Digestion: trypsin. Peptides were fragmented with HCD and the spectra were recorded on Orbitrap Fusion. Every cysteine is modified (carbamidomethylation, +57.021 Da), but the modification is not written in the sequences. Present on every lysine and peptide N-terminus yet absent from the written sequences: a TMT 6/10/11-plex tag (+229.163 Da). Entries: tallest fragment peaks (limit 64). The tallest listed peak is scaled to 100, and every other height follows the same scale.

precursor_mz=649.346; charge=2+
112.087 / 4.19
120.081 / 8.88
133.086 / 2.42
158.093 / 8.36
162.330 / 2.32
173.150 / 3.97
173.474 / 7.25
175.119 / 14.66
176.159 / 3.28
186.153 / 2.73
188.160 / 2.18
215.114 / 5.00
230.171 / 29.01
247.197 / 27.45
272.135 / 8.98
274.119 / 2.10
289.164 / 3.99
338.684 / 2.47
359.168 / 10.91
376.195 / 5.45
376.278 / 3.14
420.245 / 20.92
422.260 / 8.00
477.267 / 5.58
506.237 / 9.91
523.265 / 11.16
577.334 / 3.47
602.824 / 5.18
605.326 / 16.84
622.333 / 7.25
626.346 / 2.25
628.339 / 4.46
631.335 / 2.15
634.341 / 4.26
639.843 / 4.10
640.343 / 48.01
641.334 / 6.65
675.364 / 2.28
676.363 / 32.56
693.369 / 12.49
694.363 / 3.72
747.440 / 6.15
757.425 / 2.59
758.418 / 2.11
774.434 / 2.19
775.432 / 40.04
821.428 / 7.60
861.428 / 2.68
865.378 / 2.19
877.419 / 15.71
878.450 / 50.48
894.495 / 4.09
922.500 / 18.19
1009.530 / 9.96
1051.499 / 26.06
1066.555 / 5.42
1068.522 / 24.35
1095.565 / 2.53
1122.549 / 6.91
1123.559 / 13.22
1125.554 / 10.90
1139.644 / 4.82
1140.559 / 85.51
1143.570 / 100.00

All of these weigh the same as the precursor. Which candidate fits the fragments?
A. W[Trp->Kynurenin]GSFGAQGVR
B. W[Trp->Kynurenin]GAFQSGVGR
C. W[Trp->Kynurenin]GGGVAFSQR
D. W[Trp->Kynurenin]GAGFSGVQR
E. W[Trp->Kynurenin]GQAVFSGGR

Which one? E, W[Trp->Kynurenin]GQAVFSGGR. Matched fragment ions of the b and y series: 6 for A, 7 for B, 6 for C, 8 for D and 16 for E.

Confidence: probable
Annotation:
112.087 imm R-NH3
120.081 imm F
158.093 y1-NH3
175.119 y1
215.114 y2-NH3
230.171 whole tag
272.135 y3-NH3
289.164 y3
359.168 y4-NH3
376.195 y4
420.245 b1
477.267 b2
506.237 y5-NH3
523.265 y5
577.334 a3
605.326 b3
622.333 y6
640.343 precursor-H2O^2
675.364 y7-H2O
676.363 b4
693.369 y7
747.440 a5
757.425 b5-H2O
775.432 b5
821.428 y8
861.428 y9-NH3
878.450 y9
922.500 b6
1009.530 b7
1066.555 b8